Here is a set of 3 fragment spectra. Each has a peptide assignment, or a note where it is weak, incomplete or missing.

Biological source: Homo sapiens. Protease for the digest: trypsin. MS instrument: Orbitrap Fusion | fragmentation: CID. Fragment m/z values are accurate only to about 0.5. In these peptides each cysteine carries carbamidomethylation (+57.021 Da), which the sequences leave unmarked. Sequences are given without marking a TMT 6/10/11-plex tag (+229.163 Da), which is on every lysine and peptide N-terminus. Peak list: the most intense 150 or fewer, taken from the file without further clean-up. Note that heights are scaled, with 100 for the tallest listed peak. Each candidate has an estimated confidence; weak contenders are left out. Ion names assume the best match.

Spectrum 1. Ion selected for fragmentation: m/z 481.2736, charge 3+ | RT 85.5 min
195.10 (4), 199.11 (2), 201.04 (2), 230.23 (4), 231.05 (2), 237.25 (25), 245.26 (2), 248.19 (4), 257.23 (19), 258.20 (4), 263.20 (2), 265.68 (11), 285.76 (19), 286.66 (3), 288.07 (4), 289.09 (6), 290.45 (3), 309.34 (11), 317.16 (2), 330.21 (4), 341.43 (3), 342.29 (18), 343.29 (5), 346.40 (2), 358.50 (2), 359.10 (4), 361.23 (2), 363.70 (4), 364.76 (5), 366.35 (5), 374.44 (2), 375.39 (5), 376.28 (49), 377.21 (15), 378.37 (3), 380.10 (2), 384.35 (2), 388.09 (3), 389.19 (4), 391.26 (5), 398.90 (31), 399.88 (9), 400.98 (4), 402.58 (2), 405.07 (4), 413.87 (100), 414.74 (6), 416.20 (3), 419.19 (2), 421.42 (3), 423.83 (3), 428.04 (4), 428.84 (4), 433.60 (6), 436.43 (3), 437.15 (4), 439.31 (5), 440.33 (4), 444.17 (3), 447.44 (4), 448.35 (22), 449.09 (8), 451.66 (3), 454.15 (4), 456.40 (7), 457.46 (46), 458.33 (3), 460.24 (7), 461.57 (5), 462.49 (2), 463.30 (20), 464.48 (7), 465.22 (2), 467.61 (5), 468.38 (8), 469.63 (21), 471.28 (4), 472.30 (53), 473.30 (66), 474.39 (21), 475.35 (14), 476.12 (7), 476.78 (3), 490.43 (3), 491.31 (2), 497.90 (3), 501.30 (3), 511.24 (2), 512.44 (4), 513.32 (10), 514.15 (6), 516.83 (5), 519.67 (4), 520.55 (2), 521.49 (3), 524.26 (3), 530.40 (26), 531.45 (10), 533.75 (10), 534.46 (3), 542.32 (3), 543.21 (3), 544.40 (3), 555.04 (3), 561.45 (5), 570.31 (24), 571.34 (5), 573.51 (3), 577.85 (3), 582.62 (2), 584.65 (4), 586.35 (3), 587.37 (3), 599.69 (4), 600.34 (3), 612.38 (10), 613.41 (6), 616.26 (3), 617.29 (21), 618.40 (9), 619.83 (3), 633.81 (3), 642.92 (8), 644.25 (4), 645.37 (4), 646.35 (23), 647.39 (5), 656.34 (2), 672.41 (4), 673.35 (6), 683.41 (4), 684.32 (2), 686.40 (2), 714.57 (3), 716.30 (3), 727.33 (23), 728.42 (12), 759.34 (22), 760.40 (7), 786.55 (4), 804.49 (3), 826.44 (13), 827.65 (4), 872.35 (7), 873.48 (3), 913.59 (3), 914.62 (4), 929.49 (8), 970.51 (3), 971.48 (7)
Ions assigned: none made
Best match: unassigned

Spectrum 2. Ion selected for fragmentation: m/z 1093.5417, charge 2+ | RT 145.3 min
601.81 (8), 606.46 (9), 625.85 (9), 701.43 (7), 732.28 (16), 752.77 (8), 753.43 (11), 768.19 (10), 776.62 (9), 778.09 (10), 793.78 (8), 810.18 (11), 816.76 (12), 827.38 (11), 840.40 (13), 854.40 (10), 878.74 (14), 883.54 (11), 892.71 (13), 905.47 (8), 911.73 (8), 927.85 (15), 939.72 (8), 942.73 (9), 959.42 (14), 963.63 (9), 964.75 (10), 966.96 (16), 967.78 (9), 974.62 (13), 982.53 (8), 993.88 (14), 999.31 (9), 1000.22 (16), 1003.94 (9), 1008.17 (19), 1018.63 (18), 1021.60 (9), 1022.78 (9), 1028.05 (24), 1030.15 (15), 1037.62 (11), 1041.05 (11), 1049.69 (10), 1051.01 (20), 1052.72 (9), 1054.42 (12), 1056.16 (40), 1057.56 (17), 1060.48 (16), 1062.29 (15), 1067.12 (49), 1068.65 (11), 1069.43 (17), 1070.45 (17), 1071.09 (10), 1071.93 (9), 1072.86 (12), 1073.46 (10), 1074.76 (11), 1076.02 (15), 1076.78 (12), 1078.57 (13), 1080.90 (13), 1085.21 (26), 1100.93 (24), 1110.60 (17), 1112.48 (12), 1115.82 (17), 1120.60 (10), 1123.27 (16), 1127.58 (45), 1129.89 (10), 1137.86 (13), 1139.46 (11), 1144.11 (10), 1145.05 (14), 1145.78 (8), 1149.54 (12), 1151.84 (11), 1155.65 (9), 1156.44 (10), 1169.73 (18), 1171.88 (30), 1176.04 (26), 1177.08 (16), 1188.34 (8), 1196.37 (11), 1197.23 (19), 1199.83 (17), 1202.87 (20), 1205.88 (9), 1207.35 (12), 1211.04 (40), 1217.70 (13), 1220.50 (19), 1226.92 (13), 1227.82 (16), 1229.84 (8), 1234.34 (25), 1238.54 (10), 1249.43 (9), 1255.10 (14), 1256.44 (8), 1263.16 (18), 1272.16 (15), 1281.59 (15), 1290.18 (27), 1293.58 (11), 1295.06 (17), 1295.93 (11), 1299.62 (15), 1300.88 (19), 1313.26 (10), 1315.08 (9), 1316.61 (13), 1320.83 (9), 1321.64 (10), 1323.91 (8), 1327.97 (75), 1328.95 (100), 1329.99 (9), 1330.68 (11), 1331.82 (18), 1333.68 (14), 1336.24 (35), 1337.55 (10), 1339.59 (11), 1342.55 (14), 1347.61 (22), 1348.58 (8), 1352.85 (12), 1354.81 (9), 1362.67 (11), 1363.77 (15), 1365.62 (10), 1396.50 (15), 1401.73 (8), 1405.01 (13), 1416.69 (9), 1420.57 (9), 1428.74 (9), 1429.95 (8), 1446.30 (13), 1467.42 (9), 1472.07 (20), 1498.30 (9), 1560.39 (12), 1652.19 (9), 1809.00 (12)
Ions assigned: none made
Best match: unassigned

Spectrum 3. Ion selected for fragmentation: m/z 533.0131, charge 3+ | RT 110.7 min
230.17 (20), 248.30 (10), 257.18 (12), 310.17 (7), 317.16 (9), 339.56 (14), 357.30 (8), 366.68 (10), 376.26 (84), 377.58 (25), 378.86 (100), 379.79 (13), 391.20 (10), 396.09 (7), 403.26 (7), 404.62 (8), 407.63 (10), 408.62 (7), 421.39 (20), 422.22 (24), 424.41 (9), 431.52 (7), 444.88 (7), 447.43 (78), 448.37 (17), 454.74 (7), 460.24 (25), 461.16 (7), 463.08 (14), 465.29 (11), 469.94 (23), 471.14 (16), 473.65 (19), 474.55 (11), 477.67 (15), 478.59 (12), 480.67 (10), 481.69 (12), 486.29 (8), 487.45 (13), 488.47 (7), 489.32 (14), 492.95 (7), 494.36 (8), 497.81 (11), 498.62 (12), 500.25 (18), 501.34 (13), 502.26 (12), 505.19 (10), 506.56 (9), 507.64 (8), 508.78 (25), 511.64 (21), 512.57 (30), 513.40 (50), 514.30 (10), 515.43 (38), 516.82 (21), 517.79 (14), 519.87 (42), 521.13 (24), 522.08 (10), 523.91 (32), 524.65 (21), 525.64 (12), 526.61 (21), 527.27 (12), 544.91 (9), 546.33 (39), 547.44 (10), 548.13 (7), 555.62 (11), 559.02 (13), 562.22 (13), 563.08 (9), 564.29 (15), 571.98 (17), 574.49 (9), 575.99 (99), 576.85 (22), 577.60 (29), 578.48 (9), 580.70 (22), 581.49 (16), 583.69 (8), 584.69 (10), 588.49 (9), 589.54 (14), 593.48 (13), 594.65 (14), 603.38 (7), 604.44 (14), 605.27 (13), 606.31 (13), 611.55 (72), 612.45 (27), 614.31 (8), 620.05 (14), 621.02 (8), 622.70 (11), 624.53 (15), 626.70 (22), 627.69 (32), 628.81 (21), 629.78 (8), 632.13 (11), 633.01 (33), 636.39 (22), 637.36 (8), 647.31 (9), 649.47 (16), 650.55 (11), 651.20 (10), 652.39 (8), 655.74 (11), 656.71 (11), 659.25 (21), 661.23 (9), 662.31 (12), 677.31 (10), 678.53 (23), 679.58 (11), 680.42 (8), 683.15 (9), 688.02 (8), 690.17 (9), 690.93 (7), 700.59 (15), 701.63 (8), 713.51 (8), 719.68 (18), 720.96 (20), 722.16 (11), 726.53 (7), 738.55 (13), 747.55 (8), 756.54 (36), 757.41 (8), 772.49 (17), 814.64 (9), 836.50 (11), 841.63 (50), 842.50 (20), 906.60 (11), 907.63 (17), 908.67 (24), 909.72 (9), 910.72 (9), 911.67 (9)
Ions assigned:
y(1) +K	376.26
y(2) +A	447.43
y(3) +V	546.33
y(5) +PL	756.54
y(5)²⁺	378.86
b(4)	678.53
b(5) +Y	841.63
b(6)²⁺ +P	469.94
b(7)²⁺ +L	526.61
b(8)²⁺ +V	575.99
b(9)²⁺ +A	611.55
b(4) 13C	679.58
y(5) 13C	757.41
b(5) 13C	842.50
Best match: HVVLYPLVAK (good, 90%)